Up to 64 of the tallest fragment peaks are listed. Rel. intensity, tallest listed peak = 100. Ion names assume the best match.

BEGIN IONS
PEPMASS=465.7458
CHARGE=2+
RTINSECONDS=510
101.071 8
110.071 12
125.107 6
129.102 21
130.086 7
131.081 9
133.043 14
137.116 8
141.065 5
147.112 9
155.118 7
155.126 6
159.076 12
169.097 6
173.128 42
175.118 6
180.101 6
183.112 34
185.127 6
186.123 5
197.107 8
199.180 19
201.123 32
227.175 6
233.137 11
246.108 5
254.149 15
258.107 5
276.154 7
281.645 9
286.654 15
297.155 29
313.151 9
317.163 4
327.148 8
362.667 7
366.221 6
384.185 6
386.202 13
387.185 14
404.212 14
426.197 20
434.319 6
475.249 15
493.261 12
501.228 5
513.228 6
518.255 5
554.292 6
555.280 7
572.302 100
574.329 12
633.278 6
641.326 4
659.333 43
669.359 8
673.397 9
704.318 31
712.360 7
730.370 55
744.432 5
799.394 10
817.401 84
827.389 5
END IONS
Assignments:
y5	572.302
y8	817.401
y7	730.370
y6	659.333
a2	173.128
b2-H2O	183.112
b2	201.123
internal-PAQ	297.155
y1-H2O	129.102
internal-PAQE	426.197
y5(2+)	286.654
b3-H2O	254.149
y4	475.249
y3-NH3	387.185
y3	404.212
y3-H2O	386.202
internal-SA	159.076
y8-H2O	799.394
y1	147.112
internal-SA-CO	131.081
imm. Q	101.071
y2	276.154
y1-NH3	130.086
y5-NH3	555.280
y7-H2O	712.360
internal-SPAQ	384.185
internal-PA	169.097
y5-H2O	554.292
internal-QE	258.107
internal-SAS	246.108
internal-SA-H2O	141.065
y6-H2O	641.326
Sequences that fit:
#1 LSASPAQEK [confident]
Theoretical neutral mass: 929.4818 Da
Mass error: -5.1 ppm
Share of listed intensity explained: 71%
Source protein: Little elongation complex subunit 1 (ICE1, Q9Y2F5)
Location: 513-521
Species: Homo sapiens

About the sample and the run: Sample species: Homo sapiens. Digest: trypsin. The fragments were produced by HCD.